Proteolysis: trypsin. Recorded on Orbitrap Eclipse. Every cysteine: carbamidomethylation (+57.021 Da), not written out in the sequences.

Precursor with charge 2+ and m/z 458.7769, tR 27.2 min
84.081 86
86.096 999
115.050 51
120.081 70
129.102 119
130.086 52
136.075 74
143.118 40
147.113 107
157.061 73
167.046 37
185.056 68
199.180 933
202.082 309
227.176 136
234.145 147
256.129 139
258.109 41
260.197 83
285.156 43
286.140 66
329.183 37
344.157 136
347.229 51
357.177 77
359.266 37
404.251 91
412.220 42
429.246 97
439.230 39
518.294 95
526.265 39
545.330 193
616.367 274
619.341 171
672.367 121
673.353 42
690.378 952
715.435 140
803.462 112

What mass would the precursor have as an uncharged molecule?
The m/z less the proton mass (1.00728), all multiplied by 2, is 915.539 Da.

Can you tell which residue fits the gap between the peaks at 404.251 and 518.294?
The separation is 114.043, consistent with asparagine (N) at residue mass 114.043.

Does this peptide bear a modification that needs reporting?
No, none to report.

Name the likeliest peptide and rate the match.
LIATNGLSK
Confidence: 0.99
Could also be: -

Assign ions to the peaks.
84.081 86 imm. K-NH3
86.096 999 imm. L/I
115.050 51 unknown
120.081 70 unknown
129.102 119 y1-H2O
130.086 52 y1-NH3
136.075 74 unknown
143.118 40 unknown
147.113 107 y1
157.061 73 unknown
167.046 37 unknown
185.056 68 unknown
199.180 933 a2
202.082 309 unknown
227.176 136 b2
234.145 147 y2
256.129 139 unknown
258.109 41 unknown
260.197 83 unknown
285.156 43 NGL internal
286.140 66 unknown
329.183 37 unknown
344.157 136 ATNG internal
347.229 51 y3
357.177 77 unknown
359.266 37 unknown
404.251 91 y4
412.220 42 unknown
429.246 97 unknown
439.230 39 unknown
518.294 95 y5
526.265 39 unknown
545.330 193 unknown
616.367 274 unknown
619.341 171 y6
672.367 121 y7-H2O
673.353 42 y7-NH3
690.378 952 y7
715.435 140 unknown
803.462 112 y8